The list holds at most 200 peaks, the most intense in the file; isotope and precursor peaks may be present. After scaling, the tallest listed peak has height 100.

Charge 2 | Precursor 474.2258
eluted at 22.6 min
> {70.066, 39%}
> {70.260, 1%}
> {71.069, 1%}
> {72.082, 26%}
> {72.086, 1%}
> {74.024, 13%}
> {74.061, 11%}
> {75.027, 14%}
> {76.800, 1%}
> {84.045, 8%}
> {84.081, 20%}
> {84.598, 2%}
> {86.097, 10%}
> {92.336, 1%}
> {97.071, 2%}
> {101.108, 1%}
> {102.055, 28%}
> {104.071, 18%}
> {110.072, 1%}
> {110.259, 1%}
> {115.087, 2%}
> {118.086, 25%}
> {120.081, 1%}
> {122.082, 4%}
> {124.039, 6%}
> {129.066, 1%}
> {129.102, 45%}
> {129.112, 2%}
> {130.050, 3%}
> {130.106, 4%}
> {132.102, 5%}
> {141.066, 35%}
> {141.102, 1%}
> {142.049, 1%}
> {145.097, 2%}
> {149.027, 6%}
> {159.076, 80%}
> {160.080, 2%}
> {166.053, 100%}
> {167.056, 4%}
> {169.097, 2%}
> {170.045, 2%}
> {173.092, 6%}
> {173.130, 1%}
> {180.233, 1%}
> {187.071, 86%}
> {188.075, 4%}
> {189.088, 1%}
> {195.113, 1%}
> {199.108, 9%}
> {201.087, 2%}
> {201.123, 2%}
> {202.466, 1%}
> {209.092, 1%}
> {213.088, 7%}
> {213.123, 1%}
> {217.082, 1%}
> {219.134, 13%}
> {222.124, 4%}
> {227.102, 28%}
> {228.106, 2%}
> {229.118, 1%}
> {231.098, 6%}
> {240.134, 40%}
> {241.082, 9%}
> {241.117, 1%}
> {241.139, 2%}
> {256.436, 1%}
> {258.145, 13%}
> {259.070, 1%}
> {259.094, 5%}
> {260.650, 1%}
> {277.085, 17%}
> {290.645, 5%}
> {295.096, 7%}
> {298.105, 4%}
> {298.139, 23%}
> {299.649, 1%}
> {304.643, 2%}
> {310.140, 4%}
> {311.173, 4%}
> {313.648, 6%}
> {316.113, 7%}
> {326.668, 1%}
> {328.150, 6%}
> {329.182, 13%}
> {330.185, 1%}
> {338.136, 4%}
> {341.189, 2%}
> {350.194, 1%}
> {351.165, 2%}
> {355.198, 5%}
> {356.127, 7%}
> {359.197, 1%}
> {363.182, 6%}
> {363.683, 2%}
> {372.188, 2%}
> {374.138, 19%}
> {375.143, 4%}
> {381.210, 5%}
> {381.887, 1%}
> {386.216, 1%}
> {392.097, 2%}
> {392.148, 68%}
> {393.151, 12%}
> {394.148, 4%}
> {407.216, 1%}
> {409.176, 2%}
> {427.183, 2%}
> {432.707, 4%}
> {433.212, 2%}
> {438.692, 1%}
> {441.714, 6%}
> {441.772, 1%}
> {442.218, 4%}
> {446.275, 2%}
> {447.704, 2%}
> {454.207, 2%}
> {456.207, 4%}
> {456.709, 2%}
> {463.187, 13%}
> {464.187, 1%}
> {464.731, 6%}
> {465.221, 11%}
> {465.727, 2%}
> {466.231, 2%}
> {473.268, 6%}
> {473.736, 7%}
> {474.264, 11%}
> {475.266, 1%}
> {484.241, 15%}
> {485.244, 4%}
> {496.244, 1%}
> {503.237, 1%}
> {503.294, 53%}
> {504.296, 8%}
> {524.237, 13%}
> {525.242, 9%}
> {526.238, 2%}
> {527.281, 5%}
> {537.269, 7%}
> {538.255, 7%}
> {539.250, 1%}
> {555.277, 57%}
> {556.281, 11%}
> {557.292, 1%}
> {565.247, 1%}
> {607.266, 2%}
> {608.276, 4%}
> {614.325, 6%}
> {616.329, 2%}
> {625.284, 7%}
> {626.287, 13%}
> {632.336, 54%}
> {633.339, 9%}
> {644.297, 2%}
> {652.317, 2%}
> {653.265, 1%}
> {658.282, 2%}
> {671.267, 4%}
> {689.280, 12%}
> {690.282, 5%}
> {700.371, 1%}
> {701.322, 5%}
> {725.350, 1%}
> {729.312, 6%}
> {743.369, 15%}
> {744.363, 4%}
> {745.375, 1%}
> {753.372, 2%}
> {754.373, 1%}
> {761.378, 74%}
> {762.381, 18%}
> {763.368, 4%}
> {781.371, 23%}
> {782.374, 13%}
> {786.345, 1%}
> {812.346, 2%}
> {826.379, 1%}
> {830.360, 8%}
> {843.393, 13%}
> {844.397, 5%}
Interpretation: GEEEGRATV (0.99)
Calculated monoisotopic mass: 946.4356 Da; Intensity explained: 35%; Cleavages seen: 7 of 8; Species: Homo sapiens
Interpreted peaks: 118.086 is y1, 219.134 is y2, 446.275 is y4, 503.294 is y5, 632.336 is y6, 761.378 is y7, 187.071 is b2, 316.113 is b3, 658.282 is b6, 729.312 is b7, 830.360 is b8, 201.123 is y2-H2O, 614.325 is y6-H2O, 743.369 is y7-H2O, 372.188 is y7-H2O²⁺, 298.105 is b3-H2O, 812.346 is b8-H2O, 159.076 is a2, 701.322 is a7, 465.221 is precursor-H2O²⁺, 386.216 is int(GRAT), 72.082 is immonium V, 74.061 is immonium T, 84.045 is immonium E-H2O, 102.055 is immonium E, 129.112 is immonium R, 160.080 is a2 isotope, 188.075 is b2 isotope, 465.727 is precursor-H2O²⁺ isotope, 504.296 is y5 isotope, 633.339 is y6 isotope, 762.381 is y7 isotope
Likely interfering peptide: KEPEAPEM(+15.99), charge 2, m/z 473.71; its peaks: 166.053 is y1, 258.145 is b2, 295.096 is y2, 355.198 is b3, 392.148 is y3, 463.187 is y4, 484.241 is b4, 555.277 is b5, 689.280 is y6, 781.371 is b7

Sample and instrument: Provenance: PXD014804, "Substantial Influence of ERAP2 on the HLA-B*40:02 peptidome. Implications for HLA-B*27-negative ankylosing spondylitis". The sample was obtained from Homo sapiens. The sample: strain: HMy2.C1R transfected with HLA-B*40:02; material: B lymphoblastoid cells; extract: HLA class I-bound peptides (W6/32 immunoaffinity, acid elution). No protease step here; the peptides were measured undigested. Data were collected with HCD fragmentation on Q Exactive.